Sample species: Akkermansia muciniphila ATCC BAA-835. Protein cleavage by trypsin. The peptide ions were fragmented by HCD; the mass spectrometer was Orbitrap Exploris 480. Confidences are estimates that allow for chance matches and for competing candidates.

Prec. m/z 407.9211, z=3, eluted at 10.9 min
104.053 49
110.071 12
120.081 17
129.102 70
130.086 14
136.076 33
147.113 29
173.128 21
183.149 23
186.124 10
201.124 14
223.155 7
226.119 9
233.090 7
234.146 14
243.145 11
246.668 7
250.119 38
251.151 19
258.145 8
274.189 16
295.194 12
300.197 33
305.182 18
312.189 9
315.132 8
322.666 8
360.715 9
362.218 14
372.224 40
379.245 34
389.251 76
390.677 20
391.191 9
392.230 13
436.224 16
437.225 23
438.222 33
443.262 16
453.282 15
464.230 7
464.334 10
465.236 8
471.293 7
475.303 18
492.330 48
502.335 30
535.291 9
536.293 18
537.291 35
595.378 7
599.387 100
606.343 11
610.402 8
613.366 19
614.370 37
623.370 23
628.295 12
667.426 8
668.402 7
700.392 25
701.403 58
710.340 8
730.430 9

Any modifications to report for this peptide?
None to report.

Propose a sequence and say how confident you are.
KIHIMPIGGKK
Chance of being right: 0.99

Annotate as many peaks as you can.
104.053 immonium M
110.071 immonium H
129.102 y1-H2O
130.086 y1-NH3
147.113 y1
186.124 internal GK
223.155 internal IH-CO
243.145 internal GGK
246.668 b4^2+
251.151 internal IH
300.197 y6^2+
312.189 b5^2+
360.715 b6^2+
362.218 b3-NH3
372.224 y4-NH3
379.245 b3
389.251 y4
453.282 internal PIGGK
464.334 a4
475.303 b4-NH3
492.330 b4
502.335 y5
595.378 a5
599.387 y6
606.343 b5-NH3
623.370 b5
730.430 y7

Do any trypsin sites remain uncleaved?
2: after K1 and K10.

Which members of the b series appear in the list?
b3, b4, b5 and b6.